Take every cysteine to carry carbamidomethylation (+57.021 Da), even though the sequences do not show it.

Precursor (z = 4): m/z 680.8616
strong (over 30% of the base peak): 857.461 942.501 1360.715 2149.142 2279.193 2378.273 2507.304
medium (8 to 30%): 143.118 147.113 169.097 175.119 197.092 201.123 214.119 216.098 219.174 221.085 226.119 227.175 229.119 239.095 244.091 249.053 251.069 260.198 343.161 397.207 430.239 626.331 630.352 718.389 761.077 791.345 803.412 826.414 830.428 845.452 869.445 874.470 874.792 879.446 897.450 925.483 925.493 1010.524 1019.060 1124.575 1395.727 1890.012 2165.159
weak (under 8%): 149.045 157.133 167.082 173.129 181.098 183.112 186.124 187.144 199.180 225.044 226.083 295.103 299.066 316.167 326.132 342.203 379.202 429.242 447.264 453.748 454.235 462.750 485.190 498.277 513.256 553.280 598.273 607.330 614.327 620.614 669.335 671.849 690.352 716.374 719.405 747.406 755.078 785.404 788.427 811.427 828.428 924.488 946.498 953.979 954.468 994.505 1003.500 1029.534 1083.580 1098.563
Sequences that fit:
1) VNEVNQFAAK(me)LIQEQHPEEELIK: 85%
2) something else: 15%
PTMs: methylation on K10; Elemental formula: C121H194N32O39; Theoretical neutral mass: 2719.4181 Da; Matched intensity: 38%; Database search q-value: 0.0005; Protein: Spectrin alpha chain, non-erythrocytic 1 (SPTAN1, Q13813); Protein positions: 205-227; Species: Homo sapiens
Fragment annotation: 147.11: y1 | 260.20: y2 | 187.14: y3++ | 857.46: y7 | 429.24: y7++ | 994.51: y8 | 690.35: y11++ | 874.47: y14++ | 1890.01: y16 | 1019.06: y17++ | 2165.16: y18 | 2279.19: y19 | 2378.27: y20 | 2507.30: y21 | 214.12: b2 | 343.16: b3 | 553.28: y9-NH3++ | 1010.52: y17-NH3++ | 197.09: b2-NH3 | 326.13: b3-NH3 | 1098.56: b10-NH3 | 186.12: a2 | 1360.72: parent++ | 485.19: int. PEEE | 598.27: int. PEEEL

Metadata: Sample: Homo sapiens. The sample: material: laser-microdissected glomeruli (FFPE kidney biopsy); clinical group: C3 glomerulonephritis. The digest was prepared with trypsin.